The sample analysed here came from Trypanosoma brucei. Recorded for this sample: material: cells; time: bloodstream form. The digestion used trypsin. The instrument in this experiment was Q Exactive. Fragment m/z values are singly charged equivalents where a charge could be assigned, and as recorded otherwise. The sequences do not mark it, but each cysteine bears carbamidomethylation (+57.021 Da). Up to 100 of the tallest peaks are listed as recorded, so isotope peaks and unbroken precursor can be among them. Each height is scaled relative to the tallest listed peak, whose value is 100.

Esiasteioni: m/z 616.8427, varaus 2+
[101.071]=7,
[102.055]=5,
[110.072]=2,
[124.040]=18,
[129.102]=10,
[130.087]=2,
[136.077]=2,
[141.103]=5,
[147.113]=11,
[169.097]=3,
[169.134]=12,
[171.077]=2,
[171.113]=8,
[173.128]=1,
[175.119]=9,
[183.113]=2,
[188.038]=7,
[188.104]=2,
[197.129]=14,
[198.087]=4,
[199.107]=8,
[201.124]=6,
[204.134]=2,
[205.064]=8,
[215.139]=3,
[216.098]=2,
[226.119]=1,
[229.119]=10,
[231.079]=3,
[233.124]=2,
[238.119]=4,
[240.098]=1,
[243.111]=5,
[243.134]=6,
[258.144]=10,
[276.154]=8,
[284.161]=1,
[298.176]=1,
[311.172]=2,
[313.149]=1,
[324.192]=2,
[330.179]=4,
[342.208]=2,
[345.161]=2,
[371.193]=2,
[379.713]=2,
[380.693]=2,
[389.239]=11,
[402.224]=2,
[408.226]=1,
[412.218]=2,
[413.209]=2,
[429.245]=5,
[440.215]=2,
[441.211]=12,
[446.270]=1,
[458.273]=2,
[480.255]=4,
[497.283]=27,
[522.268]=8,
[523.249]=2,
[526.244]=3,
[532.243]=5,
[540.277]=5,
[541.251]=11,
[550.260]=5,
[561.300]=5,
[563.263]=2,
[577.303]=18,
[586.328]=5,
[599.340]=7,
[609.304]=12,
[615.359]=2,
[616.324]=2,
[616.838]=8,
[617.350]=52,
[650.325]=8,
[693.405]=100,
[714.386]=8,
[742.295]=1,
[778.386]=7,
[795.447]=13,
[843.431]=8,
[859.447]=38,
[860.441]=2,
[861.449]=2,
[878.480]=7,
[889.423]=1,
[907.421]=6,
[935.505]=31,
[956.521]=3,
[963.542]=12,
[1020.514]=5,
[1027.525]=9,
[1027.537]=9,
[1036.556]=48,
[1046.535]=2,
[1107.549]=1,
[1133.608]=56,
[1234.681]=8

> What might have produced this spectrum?
VPTGGQPVPAGPR
Confidence: very high
Runners-up: -

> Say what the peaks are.
Imm-Q: 101.071
int. PA-CO: 141.103
int. PA: 169.097
a2: 169.134
int. PT-CO: 171.113
y1: 175.119
b2: 197.129
int. TGG-H2O: 198.087
int. PT: 199.107
int. TGG: 216.098
int. QP: 226.119
int. GGQ: 243.111
b3: 298.176
int. PTGG: 313.149
b5: 412.218
int. PTGGQ: 441.211
y5-NH3: 480.255
y5: 497.283
b6-H2O: 522.268
b6-NH3: 523.249
b6: 540.277
p²⁺: 616.838
y7: 693.405
y9: 878.480
y10: 935.505
y11: 1036.556
y12: 1133.608

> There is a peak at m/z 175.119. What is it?
The peak at m/z 175.119 is y1: the last residue (R), charge 1+.

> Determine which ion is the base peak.
m/z 693.405: y7, the last 7 residues (PVPAGPR), charge 1+.

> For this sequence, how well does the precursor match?
The theoretical m/z is 616.8409, which gives an error of +2.9 ppm.